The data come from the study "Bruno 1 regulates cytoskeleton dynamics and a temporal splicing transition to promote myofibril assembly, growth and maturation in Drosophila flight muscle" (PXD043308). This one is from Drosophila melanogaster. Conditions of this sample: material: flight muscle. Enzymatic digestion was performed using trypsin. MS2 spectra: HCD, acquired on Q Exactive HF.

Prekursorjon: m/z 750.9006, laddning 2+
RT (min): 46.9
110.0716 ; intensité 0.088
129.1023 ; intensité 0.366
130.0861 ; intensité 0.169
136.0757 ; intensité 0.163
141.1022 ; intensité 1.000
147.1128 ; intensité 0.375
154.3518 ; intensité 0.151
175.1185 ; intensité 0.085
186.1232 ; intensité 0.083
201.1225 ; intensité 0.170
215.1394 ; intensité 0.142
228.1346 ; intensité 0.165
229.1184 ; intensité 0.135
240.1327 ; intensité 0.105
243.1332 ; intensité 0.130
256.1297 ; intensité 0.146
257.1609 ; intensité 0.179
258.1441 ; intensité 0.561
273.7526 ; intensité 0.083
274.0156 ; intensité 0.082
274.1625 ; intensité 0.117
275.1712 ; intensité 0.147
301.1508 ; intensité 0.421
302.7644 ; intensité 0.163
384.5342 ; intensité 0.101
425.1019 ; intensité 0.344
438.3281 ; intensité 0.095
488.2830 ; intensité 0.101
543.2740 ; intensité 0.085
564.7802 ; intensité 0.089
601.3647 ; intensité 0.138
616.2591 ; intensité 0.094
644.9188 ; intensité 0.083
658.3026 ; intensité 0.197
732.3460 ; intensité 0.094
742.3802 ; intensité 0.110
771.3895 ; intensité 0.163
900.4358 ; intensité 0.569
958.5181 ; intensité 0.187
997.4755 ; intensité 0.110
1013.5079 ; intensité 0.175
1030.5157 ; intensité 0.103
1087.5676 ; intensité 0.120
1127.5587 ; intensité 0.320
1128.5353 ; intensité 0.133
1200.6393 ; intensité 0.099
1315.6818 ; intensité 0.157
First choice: K[Carbamidomethyl]DIEDLELNVQK [strong, 85%]
Mods: carbamidomethylation on K1
Formula: C64H109N17O24
Mass error: +2.3 ppm
Share of listed intensity explained: 61%
Bond coverage: 11 of 11
Peak labels: 147.1128: y1; 275.1712: y2; 488.2830: y4; 601.3647: y5; 958.5181: y8; 1087.5676: y9; 1200.6393: y10; 1315.6818: y11; 301.1508: b2; 543.2740: b4; 658.3026: b5; 771.3895: b6; 900.4358: b7; 1013.5079: b8; 1127.5587: b9; 129.1023: y1-H2O; 130.0861: y1-NH3; 257.1609: y2-H2O; 258.1441: y2-NH3; 742.3802: prec-NH3++; 201.1225: internal DI-CO; 215.1394: internal IE-CO; 228.1346: internal LN; 229.1184: internal DI; 243.1332: internal IE